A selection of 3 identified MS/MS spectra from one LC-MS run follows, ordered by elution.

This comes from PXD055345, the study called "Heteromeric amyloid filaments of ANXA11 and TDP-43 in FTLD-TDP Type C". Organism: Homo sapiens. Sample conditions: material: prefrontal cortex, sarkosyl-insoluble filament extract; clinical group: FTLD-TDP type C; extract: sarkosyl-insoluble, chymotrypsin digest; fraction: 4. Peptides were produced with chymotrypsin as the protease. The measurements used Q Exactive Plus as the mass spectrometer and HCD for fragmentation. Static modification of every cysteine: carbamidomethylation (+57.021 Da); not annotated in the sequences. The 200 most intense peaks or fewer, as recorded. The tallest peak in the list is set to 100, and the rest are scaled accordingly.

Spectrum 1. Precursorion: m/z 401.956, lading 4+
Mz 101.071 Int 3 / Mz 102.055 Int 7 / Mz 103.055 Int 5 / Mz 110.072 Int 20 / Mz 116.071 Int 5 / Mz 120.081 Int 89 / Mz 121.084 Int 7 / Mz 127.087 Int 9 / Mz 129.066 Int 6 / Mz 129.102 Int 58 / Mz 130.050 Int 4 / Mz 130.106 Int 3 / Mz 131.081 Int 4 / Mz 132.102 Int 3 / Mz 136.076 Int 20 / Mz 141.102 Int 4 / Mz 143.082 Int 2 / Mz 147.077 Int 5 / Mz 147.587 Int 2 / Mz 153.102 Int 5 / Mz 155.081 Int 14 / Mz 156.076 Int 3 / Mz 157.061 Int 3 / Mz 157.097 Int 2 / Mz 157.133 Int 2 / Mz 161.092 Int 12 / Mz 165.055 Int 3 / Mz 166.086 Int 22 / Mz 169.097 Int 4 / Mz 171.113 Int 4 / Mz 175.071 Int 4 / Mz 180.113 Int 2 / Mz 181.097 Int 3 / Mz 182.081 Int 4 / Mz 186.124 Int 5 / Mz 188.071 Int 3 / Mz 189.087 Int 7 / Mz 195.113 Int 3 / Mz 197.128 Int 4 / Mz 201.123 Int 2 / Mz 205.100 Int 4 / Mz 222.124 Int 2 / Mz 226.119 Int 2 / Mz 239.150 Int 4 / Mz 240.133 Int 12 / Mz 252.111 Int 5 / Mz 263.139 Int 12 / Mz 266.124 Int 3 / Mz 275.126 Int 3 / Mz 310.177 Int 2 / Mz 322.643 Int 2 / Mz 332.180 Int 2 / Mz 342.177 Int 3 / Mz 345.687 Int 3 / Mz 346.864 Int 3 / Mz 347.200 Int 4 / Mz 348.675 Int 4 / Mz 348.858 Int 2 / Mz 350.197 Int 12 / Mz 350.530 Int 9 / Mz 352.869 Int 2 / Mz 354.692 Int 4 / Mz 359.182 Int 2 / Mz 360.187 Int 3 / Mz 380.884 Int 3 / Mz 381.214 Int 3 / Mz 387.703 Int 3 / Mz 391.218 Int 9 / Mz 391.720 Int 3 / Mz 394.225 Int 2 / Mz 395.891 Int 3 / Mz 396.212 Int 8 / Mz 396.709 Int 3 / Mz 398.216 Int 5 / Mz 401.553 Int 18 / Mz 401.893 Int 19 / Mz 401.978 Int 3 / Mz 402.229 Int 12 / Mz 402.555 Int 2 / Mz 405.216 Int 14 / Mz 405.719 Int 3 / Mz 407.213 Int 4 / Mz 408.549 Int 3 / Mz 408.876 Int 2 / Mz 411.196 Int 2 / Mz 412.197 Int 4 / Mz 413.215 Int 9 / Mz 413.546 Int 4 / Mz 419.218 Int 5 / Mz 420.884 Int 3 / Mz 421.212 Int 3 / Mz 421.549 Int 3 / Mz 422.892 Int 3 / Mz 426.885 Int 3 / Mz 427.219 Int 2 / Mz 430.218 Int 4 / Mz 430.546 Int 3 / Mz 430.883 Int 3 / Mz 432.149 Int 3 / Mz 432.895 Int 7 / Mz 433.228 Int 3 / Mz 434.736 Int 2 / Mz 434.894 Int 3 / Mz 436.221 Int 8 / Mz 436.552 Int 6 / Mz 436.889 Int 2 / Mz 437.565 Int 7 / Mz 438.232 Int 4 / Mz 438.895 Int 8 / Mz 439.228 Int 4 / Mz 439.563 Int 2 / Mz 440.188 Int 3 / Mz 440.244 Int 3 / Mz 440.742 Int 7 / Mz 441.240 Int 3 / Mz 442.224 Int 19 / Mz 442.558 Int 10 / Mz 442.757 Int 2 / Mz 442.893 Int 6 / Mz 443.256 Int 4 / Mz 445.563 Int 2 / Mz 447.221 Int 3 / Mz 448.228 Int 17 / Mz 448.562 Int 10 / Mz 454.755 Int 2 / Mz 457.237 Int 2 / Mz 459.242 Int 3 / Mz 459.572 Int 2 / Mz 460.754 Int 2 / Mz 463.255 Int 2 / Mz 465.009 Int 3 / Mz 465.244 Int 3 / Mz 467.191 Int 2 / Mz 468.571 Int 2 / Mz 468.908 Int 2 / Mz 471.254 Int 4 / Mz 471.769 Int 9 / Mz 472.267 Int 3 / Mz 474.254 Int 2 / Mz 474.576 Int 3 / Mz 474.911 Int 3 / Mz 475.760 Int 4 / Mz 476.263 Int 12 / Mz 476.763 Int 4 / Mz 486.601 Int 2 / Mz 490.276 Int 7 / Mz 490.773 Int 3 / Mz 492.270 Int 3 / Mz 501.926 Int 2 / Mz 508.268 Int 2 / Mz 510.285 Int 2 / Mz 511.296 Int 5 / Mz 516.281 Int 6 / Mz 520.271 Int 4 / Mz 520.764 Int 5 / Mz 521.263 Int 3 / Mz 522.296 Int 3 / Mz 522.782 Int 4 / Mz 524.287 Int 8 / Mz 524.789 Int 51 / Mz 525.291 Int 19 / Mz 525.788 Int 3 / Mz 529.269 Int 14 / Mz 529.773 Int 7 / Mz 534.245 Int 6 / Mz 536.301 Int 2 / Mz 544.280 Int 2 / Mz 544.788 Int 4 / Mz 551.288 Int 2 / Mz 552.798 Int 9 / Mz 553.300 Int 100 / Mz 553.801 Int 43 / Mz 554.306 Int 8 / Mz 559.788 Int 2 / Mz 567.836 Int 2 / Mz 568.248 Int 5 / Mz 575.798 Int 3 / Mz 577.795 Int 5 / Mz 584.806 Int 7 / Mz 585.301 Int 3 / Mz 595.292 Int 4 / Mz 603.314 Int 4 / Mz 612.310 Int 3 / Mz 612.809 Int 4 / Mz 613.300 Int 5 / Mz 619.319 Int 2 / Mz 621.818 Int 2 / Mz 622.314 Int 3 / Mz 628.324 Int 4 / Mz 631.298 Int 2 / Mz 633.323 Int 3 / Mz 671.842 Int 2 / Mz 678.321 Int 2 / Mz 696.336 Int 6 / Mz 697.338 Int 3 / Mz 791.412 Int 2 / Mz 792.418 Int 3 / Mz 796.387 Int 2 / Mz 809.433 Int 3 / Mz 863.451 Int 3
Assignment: TSNHQKISSGKSSPF (prob. 0.99)
Mods: none | Theoretical neutral mass: 1603.7954 Da | Share of listed intensity explained: 23% | Bond coverage: 13 of 14 | Taxon: Homo sapiens | Residues whose order the peaks leave open: none
Identified fragments:
101.07 imm Q
110.07 imm H
120.08 imm F
121.08 imm F M+1
161.09 a2
166.09 y1
189.09 b2
263.14 y2
348.68 b6 2+
360.19 int SSGK
396.21 b7-H2O 2+
405.22 b7 2+
405.72 b7 2+ M+1
419.22 b12 3+
434.89 y12 3+
440.19 b4
448.23 b13 3+
448.56 b13 3+ M+1
501.93 y14 3+
520.76 b10 2+
521.26 b10 2+ M+1
568.25 b5
575.80 b11-H2O 2+
584.81 b11 2+
619.32 b12-H2O 2+
622.31 y6
628.32 b12 2+
671.84 b13 2+
696.34 b6
697.34 b6 M+1
791.41 b7-H2O
796.39 y8
809.43 b7

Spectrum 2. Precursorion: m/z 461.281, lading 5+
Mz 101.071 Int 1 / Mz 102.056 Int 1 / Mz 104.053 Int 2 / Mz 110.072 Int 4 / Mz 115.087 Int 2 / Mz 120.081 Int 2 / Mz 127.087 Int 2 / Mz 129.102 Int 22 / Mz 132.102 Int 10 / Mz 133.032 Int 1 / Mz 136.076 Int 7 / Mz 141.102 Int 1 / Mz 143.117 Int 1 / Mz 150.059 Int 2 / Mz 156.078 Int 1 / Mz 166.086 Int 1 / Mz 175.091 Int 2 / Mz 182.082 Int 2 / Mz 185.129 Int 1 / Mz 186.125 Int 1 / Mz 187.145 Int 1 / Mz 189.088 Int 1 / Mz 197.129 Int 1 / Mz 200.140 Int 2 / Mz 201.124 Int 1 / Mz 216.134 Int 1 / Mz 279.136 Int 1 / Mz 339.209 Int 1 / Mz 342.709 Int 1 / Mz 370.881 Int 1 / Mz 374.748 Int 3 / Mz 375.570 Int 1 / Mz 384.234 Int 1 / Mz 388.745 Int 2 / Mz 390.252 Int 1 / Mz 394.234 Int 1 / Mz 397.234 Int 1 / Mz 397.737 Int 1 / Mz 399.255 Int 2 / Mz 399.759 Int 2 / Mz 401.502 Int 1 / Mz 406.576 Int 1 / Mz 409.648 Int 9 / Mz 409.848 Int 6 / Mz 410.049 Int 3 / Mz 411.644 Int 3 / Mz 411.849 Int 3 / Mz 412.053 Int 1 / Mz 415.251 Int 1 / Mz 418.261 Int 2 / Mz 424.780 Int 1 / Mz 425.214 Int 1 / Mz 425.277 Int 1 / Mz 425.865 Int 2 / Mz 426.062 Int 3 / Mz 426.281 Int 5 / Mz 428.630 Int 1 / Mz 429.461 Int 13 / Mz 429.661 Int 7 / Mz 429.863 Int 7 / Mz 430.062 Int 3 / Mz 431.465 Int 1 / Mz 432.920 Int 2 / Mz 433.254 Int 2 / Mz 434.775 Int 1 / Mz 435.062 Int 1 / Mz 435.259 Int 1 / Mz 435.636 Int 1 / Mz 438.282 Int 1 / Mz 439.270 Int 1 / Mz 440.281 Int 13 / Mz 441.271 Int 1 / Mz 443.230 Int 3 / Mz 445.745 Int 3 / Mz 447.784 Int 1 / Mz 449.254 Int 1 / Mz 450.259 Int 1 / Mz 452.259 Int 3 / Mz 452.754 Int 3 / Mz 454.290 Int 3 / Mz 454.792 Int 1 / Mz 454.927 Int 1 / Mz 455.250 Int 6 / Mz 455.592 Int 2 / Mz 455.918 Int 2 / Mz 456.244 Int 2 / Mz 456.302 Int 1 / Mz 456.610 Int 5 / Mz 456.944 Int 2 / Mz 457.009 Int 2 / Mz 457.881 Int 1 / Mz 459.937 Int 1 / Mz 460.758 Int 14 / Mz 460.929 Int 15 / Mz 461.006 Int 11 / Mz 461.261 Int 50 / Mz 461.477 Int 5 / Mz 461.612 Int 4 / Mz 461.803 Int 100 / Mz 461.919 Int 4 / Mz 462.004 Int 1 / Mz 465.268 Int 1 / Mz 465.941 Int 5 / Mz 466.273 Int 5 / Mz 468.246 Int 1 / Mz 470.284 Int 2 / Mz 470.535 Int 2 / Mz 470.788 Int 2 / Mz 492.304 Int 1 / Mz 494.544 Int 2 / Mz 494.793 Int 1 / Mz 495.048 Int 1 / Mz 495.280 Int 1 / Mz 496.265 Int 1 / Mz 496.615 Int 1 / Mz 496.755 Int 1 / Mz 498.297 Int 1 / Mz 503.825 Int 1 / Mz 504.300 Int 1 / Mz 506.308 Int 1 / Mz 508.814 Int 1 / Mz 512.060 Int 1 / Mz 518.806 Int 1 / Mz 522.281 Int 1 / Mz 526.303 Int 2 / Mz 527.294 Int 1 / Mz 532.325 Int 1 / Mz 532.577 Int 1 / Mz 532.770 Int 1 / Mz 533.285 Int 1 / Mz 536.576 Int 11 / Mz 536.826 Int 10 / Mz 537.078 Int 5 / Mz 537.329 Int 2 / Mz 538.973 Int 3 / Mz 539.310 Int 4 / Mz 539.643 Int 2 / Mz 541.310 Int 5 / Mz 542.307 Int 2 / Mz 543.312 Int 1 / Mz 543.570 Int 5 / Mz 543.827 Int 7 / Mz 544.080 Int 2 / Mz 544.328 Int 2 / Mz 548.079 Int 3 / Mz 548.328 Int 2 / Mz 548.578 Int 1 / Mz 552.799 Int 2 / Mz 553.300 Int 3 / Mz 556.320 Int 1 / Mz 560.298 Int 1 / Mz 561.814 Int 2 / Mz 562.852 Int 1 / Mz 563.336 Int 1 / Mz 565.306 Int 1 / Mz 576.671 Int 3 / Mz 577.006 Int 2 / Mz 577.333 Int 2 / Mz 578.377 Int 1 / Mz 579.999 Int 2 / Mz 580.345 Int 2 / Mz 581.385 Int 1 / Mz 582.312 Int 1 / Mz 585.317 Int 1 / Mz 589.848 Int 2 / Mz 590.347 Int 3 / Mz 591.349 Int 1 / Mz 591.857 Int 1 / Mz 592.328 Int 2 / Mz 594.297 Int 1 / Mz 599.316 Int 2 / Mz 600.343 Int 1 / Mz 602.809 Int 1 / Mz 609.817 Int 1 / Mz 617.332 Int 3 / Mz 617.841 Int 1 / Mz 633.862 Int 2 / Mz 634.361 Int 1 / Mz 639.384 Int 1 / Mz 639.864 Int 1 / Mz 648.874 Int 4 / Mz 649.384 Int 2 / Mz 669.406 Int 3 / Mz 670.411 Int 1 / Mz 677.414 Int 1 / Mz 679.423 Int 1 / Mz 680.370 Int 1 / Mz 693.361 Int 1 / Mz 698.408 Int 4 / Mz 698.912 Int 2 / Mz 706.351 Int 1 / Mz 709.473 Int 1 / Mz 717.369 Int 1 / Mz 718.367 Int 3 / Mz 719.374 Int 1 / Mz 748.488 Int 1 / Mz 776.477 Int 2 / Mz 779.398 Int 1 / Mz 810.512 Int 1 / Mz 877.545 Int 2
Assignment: LARAEKKAAGKGDVPTKRPPVL (prob. 0.90)
Mods: none | Theoretical neutral mass: 2301.3645 Da | Share of listed intensity explained: 10% | Bond coverage: 11 of 21 | Taxon: Homo sapiens | Residues whose order the peaks leave open: L1-A2, R3-E5, A9-K11, G12-D13, K17-V21
Identified fragments:
102.06 imm E
132.10 y1
185.13 b2
375.57 b11 3+
390.25 b7-H2O 2+
399.26 b7 2+
399.76 b7 2+ M+1
432.92 b13 3+
433.25 b13 3+ M+1
434.78 b8 2+
454.29 y8 2+
454.79 y8 2+ M+1
457.88 parent-NH3 5+
465.94 b14 3+
466.27 b14 3+ M+1
498.30 b15 3+
503.83 y9 2+
541.31 b5
562.85 b11 2+
589.85 y11 2+
639.86 b13-H2O 2+
648.87 b13 2+
669.41 b6
670.41 b6 M+1
698.41 b14 2+
698.91 b14 2+ M+1
709.47 y6

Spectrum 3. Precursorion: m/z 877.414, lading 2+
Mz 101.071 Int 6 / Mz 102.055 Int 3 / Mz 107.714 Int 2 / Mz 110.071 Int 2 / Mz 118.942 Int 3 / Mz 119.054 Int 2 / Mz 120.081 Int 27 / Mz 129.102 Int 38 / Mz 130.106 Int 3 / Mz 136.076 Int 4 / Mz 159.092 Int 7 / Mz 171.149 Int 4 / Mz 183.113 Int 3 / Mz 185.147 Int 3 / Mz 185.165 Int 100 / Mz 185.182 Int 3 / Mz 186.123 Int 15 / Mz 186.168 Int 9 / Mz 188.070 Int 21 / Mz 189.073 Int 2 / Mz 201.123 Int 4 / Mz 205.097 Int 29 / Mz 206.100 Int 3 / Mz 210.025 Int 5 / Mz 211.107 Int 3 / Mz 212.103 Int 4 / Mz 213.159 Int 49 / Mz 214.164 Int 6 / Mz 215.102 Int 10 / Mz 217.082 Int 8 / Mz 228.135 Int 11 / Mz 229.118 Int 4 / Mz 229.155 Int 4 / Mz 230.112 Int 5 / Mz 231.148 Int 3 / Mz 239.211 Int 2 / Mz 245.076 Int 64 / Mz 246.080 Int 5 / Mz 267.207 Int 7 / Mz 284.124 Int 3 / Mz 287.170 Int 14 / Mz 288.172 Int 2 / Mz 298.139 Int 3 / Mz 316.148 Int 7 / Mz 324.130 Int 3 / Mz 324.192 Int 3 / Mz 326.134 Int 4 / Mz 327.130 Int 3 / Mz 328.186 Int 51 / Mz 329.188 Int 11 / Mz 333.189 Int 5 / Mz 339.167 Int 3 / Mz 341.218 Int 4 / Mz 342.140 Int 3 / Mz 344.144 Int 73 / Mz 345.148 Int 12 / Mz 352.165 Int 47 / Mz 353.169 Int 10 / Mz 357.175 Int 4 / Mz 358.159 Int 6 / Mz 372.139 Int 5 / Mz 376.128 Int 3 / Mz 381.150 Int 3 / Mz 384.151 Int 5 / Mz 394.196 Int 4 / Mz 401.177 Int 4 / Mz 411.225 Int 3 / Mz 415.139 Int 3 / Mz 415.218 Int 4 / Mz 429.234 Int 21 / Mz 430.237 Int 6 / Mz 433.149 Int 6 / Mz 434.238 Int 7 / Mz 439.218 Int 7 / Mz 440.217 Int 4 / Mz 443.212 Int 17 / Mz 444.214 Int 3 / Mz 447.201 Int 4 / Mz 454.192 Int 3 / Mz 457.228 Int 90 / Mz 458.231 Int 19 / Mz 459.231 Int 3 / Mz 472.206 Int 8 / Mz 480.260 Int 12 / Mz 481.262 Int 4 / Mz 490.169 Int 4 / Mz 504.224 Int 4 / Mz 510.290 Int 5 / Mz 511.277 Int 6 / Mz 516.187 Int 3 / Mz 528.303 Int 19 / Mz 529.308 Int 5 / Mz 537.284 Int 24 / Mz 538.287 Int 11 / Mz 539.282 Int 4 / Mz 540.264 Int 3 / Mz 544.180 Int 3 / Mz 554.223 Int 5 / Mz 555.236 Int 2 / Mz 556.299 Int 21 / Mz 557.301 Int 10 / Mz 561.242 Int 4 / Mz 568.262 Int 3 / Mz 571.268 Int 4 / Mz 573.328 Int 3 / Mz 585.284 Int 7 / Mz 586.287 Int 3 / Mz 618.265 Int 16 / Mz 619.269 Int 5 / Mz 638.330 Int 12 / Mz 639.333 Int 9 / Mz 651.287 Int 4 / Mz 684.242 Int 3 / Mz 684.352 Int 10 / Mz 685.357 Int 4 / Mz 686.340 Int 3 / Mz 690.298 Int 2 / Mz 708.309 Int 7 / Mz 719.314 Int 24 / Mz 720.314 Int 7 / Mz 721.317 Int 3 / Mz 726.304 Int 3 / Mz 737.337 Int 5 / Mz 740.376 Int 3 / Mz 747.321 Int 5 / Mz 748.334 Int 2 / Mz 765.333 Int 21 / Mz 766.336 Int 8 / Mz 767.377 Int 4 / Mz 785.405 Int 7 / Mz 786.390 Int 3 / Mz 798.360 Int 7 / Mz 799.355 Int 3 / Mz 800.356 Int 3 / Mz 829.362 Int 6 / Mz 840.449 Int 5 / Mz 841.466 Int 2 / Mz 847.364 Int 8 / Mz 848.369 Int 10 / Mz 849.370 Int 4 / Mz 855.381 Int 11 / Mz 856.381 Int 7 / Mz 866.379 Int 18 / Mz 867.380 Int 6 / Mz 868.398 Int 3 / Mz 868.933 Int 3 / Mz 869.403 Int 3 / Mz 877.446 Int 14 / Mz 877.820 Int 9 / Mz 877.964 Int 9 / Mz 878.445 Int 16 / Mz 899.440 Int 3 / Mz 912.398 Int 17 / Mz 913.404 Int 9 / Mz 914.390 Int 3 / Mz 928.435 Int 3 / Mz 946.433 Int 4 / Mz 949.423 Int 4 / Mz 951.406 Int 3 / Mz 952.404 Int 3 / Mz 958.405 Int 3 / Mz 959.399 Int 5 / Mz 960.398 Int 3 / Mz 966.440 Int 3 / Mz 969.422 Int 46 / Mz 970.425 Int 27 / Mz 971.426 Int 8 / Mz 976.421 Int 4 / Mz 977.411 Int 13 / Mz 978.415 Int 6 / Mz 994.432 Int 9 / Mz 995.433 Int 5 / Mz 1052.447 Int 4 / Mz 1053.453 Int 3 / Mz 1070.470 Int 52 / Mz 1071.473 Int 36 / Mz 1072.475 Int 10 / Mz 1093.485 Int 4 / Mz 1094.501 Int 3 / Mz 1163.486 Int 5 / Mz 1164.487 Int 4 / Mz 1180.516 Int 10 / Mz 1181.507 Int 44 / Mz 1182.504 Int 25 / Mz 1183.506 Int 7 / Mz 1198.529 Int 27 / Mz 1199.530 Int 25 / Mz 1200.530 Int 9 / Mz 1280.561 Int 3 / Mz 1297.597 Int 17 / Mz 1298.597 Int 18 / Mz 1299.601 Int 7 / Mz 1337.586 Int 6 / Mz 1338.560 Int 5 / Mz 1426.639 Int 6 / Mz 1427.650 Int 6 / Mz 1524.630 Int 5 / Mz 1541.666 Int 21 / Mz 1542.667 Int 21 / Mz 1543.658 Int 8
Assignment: LVDEVQTGGGCTGKFW (prob. 0.99)
Mods: only the fixed ones | Theoretical neutral mass: 1752.8141 Da | Share of listed intensity explained: 71% | Bond coverage: 14 of 15 | Taxon: Homo sapiens | Residues whose order the peaks leave open: L1-V2
Identified fragments:
101.07 imm Q
102.06 imm E
120.08 imm F
159.09 imm W
185.17 a2
186.12 int GK
186.17 a2 M+1
201.12 int EV-CO
205.10 y1
206.10 y1 M+1
211.11 int EV-H2O
212.10 int QT-H2O
213.16 b2
214.16 b2 M+1
215.10 int VD
217.08 int DE-CO
228.14 int VQ
229.12 int EV
230.11 int QT
245.08 int DE
246.08 int DE M+1
287.17 int TGK
288.17 int TGK M+1
326.13 int VDE-H2O
328.19 b3
329.19 b3 M+1
333.19 int GKF
339.17 int EVQ-H2O
344.14 int VDE
345.15 int VDE M+1
352.17 y2
353.17 y2 M+1
357.18 int EVQ
376.13 int GGCT
429.23 a4
430.24 a4 M+1
434.24 int TGKF
439.22 b4-H2O
443.21 int VDEV
444.21 int VDEV M+1
447.20 int CTGK
457.23 b4
458.23 b4 M+1
459.23 b4 M+2
472.21 int DEVQ
480.26 y3
481.26 y3 M+1
528.30 a5
529.31 a5 M+1
537.28 y4
538.29 y4 M+1
556.30 b5
557.30 b5 M+1
638.33 y5
639.33 y5 M+1
684.35 b6
685.36 b6 M+1
785.41 b7
798.36 y6
855.38 y7
856.38 y7 M+1
899.44 b9
912.40 y8
913.40 y8 M+1
951.41 y9-H2O
952.40 y9-H2O M+1
969.42 y9
970.43 y9 M+1
971.43 y9 M+2
1070.47 y10
1071.47 y10 M+1
1072.48 y10 M+2
1180.52 y11-H2O
1181.51 y11-NH3
1182.50 y11-NH3 M+1
1183.51 y11-NH3 M+2
1198.53 y11
1199.53 y11 M+1
1200.53 y11 M+2
1280.56 y12-NH3
1297.60 y12
1298.60 y12 M+1
1299.60 y12 M+2
1426.64 y13
1427.65 y13 M+1
1524.63 y14-NH3
1541.67 y14
1542.67 y14 M+1
1543.66 y14 M+2